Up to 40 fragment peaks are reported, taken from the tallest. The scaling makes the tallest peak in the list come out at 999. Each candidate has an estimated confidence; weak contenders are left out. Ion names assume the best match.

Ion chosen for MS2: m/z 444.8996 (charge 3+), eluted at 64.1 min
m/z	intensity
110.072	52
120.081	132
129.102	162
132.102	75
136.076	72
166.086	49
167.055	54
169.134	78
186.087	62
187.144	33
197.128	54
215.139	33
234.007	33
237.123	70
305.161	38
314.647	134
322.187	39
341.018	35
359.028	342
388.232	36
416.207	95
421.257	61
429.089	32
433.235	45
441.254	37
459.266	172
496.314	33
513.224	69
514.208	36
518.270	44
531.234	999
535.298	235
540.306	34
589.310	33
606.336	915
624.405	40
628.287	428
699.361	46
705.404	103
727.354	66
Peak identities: 166.086 [y1 +F], 322.187 [y2 +R], 421.257 [y3 +V], 535.298 [y4 +N], 606.336 [y5 +A], 705.404 [y6 +V], 416.207 [b4], 531.234 [b5 +D], 628.287 [b6 +P], 314.647 [b6++], 727.354 [b7 +V], 305.161 [y2-NH3], 518.270 [y4-NH3], 589.310 [y5-NH3], 513.224 [b5-H2O], 514.208 [b5-NH3], 699.361 [a7], 169.134 [int. PV-CO], 186.087 [int. AN], 197.128 [int. PV], 441.254 [int. ANVR], 120.081 [Imm-F]
ID: RMAGDPVANVRF, 99%
Modifications: none; Chemical formula: C57H93N19O16S; Calculated monoisotopic mass: 1331.6768 Da; Intensity explained: 73%; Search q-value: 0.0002; Protein match: Serine/threonine-protein phosphatase 2A 65 kDa regulatory subunit A alpha isoform (PPP2R1A, P30153); Species: Homo sapiens; Residues the ladder does not order: R1-G4

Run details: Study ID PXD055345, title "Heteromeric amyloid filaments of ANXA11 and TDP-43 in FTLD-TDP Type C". This sample is of Homo sapiens origin. Sarkosyl-insoluble filaments, HFIP disassembly, urea, reduction/alkylation, chymotrypsin digestion, STAGE-tip fractionation (5-60% MeCN), nanoLC C18, Q Exactive Plus, DDA top15. Experimental condition: material: prefrontal cortex, sarkosyl-insoluble filament extract; clinical group: FTLD-TDP type C; extract: sarkosyl-insoluble, chymotrypsin digest; fraction: 3. Cleaved with chymotrypsin. Recorded with HCD fragmentation (instrument: Q Exactive Plus).